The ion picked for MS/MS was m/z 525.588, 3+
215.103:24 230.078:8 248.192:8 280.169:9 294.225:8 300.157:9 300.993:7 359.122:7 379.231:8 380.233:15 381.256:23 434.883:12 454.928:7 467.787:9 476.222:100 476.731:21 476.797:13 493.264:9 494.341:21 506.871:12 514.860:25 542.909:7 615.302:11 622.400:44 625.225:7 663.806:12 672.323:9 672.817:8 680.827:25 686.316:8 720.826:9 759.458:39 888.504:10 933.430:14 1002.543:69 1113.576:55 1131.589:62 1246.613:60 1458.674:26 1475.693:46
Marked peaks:
b2 215.103
internal DN 230.078
y2 294.225
internal NDE 359.122
y6(2+) 380.233
y3 381.256
y8-NH3(2+) 493.264
y4 494.341
y10-NH3(2+) 615.302
y5 622.400
y11-NH3(2+) 672.323
y11(2+) 680.827
y6 759.458
y7 888.504
y8 1002.543
y9-H2O 1113.576
y9 1131.589
y10 1246.613
y12 1475.693
Best candidate: VDNDENEHQLSLR[Label:13C(6)]
Estimated probability: 99%
Chemical formula: C57[13C]6H101N21O26
Monoisotopic mass: 1573.7428 Da
Bond coverage: 11 of 12
From protein: Nucleophosmin (NPM1, P06748)
Position in protein: 33-45

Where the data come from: The sample was prepared from Homo sapiens. Cleavage enzyme: trypsin. Measured on Q Exactive HF-X. Fragment m/z values are singly charged equivalents where a charge could be assigned, and as recorded otherwise.